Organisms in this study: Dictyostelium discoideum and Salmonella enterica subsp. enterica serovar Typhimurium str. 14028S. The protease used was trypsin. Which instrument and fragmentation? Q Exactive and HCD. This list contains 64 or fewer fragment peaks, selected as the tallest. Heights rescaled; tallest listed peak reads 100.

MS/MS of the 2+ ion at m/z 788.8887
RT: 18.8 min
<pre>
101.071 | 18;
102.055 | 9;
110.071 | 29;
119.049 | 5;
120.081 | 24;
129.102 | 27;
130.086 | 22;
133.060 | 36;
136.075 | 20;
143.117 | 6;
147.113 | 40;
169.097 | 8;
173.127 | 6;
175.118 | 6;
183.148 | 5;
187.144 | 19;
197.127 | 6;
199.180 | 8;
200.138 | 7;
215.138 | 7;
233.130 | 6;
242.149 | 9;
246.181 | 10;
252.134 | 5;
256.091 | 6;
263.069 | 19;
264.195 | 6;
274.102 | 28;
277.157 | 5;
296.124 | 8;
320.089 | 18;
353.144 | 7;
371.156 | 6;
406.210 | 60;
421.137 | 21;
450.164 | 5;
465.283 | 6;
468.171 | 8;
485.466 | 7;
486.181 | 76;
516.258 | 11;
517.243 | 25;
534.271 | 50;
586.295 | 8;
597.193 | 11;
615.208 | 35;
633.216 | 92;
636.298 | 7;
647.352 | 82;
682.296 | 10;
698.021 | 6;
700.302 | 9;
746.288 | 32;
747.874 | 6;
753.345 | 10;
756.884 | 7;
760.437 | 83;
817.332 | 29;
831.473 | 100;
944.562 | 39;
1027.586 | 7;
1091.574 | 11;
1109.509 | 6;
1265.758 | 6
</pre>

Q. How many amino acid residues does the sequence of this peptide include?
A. Peptide length = 14 residues.

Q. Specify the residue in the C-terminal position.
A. K, that is, lysine.

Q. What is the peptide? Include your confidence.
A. [Gln->pyro-Glu]-QTTGDM[Oxidation]LALLQC[Carbamidomethyl]VK [99%]

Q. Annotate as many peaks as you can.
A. 831.473 [y7]; 633.216 [b6]; 760.437 [y6]; 647.352 [y5]; 486.181 [b5]; 406.210 [y3]; 534.271 [y4]; 147.113 [y1]; 944.562 [y8]; 615.208 [b6-H2O]; 746.288 [b7]; 817.332 [b8]; 274.102 [int. TGD]; 129.102 [y1-H2O]; 517.243 [y4-NH3]; 130.086 [y1-NH3]; 421.137 [int. TGDM[Oxidation]]; 263.069 [int. DM[Oxidation]]; 320.089 [int. GDM[Oxidation]]; 101.071 [immonium Q]; 1091.574 [y9]; 516.258 [y4-H2O]; 246.181 [y2]; 242.149 [int. LQ]; 296.124 [b3-H2O]; 468.171 [b5-H2O]; 1027.586 [y9-CH4SO]; 756.884 [prec-CH4SO 2+]; 353.144 [b4-H2O]; 371.156 [b4]; 256.091 [int. TGD-H2O]